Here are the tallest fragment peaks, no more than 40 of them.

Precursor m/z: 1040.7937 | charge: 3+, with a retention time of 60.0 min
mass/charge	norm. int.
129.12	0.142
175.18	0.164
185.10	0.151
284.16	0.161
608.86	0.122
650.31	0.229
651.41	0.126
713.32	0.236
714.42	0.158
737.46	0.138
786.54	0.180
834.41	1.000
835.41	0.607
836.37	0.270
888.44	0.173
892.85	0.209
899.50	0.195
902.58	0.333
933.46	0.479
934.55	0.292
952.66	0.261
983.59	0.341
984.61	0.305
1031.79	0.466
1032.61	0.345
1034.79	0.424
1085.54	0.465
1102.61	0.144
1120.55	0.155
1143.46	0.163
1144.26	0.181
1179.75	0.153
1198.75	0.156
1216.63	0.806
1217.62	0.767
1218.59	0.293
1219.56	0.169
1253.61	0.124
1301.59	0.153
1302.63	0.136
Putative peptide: REGPGSEWSVSEGCPSVGCPSVVPSPCSSEK
Chance of being right: 0.90
Elemental formula: C129H202N36O48S3; Explained intensity: 56%; Bonds covered: 9 of 30; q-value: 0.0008; Protein's organism: Mus musculus; Stretches of unproven order: R1-E7, S9-V10, S11-E12, G13-C19, P20-V22, P26-K31
Peak assignments:
m/z 650.31: y6
m/z 737.46: y7
m/z 834.41: y8
m/z 933.46: y9
m/z 1216.63: y12
m/z 608.86: y12++
m/z 713.32: b7
m/z 899.50: b8
m/z 1085.54: b10
m/z 1301.59: b12
m/z 1144.26: b23++
m/z 129.12: a1 or y1-H2O
m/z 1102.61: y23-H2O++ or y11-NH3
m/z 1034.79: precursor-H2O+++
m/z 835.41: y8 isotope
m/z 934.55: y9 isotope
m/z 1217.62: y12 isotope

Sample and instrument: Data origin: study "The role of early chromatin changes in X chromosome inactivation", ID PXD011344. Organism(s): Mus musculus. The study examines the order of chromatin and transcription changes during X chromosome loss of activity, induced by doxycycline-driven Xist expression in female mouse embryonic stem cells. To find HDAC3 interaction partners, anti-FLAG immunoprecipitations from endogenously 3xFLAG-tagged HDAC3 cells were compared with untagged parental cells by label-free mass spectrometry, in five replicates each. Sample details: strain: TX1072 female embryonic stem cell line or derived clone; material: embryonic stem cell nuclear extract; extract: anti-FLAG immunoprecipitation, on-bead digest. Cleavage enzyme: trypsin. Instrument: Orbitrap Fusion; fragmentation: HCD. Fragment tolerance: 0.5 m/z.